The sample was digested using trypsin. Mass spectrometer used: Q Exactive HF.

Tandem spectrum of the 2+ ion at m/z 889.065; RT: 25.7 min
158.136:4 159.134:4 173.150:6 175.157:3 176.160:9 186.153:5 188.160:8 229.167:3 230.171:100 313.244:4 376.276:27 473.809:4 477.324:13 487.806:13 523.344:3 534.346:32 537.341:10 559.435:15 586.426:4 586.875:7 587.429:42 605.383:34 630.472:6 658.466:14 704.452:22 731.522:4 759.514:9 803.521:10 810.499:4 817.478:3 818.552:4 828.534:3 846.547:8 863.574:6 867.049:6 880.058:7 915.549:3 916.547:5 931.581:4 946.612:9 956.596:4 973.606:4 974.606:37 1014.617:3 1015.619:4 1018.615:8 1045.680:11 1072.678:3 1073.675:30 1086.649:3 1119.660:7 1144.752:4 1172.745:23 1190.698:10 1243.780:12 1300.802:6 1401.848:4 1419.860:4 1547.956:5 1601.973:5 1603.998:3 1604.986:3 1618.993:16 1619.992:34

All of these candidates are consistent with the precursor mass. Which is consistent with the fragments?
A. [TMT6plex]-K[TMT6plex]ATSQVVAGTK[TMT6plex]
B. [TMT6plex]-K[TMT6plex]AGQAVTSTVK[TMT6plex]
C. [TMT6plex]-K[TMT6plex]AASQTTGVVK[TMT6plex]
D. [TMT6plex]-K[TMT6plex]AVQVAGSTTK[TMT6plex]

Answer: A, [TMT6plex]-K[TMT6plex]ATSQVVAGTK[TMT6plex]. b and y ion matches: 23 for A, 6 for B, 6 for C and 8 for D.

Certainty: very strong, 99%
Interpreted peaks: 376.276: y_1, 477.324: y_2, 534.346: y_3, 605.383: y_4, 704.452: y_5, 803.521: y_6, 931.581: y_7, 1018.615: y_8, 1119.660: y_9, 1190.698: y_10, 587.429: b_1, 658.466: b_2, 759.514: b_3, 846.547: b_4, 974.606: b_5, 487.806: b_5²⁺, 1073.675: b_6, 537.341: b_6²⁺, 1172.745: b_7, 586.875: b_7²⁺, 1243.780: b_8, 1300.802: b_9, 1401.848: b_10, 828.534: b_4-H2O, 956.596: b_5-H2O, 559.435: a_1, 630.472: a_2, 731.522: a_3, 818.552: a_4, 946.612: a_5, 1045.680: a_6, 1144.752: a_7, 880.058: precursor-H2O²⁺, 230.171: tag ion